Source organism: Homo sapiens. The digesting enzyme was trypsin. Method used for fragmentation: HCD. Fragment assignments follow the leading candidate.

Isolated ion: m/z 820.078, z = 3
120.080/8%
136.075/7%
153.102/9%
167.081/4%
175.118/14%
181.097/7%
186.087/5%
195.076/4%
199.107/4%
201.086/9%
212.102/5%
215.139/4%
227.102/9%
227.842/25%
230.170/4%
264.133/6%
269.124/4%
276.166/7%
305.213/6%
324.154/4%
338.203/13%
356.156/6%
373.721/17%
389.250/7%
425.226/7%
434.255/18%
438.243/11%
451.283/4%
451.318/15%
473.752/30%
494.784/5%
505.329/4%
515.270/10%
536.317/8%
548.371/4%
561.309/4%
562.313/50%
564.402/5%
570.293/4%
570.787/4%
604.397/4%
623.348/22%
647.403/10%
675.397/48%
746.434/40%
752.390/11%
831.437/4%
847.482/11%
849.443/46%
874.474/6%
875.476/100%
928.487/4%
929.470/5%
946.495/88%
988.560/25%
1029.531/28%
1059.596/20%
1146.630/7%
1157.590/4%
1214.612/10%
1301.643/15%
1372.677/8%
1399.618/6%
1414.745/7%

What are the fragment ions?
175.118 -> y1+ +R, 276.166 -> y2+ +T, 389.250 -> y3+ +L, 536.317 -> y4+ +F, 623.348 -> y5+ +S, 752.390 -> y6+ +E, 849.443 -> y7+ +P, 425.226 -> y7++, 946.495 -> y8+ +P, 473.752 -> y8++, 1399.618 -> y12+, 434.255 -> b1+ +(+304.21)-E, 562.313 -> b2+ +Q, 675.397 -> b3+ +L, 746.434 -> b4+ +A, 875.476 -> b5+ +E, 988.560 -> b6+ +L, 1059.596 -> b7+ +A, 1146.630 -> b8+ +S, 831.437 -> y7-H2O+, 928.487 -> y8-H2O+, 929.470 -> y8-NH3+, 1029.531 -> y9-H3PO4+, 515.270 -> y9-H3PO4++, 1157.590 -> y10-H3PO4+, 1214.612 -> y11-H3PO4+, 1301.643 -> y12-H3PO4+, 1372.677 -> y13-H3PO4+, 1414.745 -> b11-H3PO4+, 647.403 -> a3+, 847.482 -> a5+, 186.087 -> GQ internal, 199.107 -> PE-CO internal, 201.086 -> AE internal, 215.139 -> LT internal, 227.102 -> PE internal, 324.154 -> PPE internal, 120.080 -> imm. F, 305.213 -> tag ion

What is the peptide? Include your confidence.
(+304.21)-EQLAELASGQT(+79.97)PPESFLTR
Estimated confidence: confident, 99%

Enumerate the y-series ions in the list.
y1, y2, y3, y4, y5, y6, y7, y8 and y12.